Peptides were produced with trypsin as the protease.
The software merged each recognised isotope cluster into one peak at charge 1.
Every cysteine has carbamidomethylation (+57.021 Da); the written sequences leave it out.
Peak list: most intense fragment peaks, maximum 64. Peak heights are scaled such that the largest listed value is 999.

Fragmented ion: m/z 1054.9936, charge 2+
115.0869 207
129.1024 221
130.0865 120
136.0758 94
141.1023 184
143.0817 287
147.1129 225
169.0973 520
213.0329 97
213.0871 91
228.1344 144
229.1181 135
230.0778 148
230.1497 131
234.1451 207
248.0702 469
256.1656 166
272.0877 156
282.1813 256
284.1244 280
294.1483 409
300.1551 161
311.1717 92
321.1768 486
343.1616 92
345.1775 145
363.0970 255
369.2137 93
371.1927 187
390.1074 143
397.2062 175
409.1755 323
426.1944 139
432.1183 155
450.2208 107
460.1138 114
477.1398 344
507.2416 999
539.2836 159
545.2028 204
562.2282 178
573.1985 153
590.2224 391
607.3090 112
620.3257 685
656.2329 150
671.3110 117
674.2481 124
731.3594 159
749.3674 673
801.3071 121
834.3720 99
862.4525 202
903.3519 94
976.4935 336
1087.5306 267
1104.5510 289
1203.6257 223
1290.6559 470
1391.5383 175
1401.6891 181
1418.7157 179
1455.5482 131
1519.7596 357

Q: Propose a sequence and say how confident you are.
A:
* SCDNLTQSVQNIELGESSK 0.99

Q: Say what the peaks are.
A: 129.1024 y1-H2O | 130.0865 y1-NH3 | 147.1129 y1 | 228.1344 int NL | 230.0778 int DN | 234.1451 y2 | 248.0702 b2 | 300.1551 int ELG | 321.1768 y3 | 343.1616 int DNL | 363.0970 b3 | 390.1074 int CDN | 450.2208 y4 | 460.1138 b4-NH3 | 477.1398 b4 | 507.2416 y5 | 562.2282 a5 | 573.1985 b5-NH3 | 590.2224 b5 | 620.3257 y6 | 674.2481 b6-NH3 | 731.3594 y7-H2O | 749.3674 y7 | 862.4525 y8 | 976.4935 y9 | 1087.5306 y10-NH3 | 1104.5510 y10 | 1203.6257 y11 | 1290.6559 y12 | 1401.6891 y13-NH3 | 1418.7157 y13 | 1519.7596 y14

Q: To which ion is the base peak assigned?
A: Identity of m/z 507.2416: y5 - the last 5 residues (GESSK), charge 1+.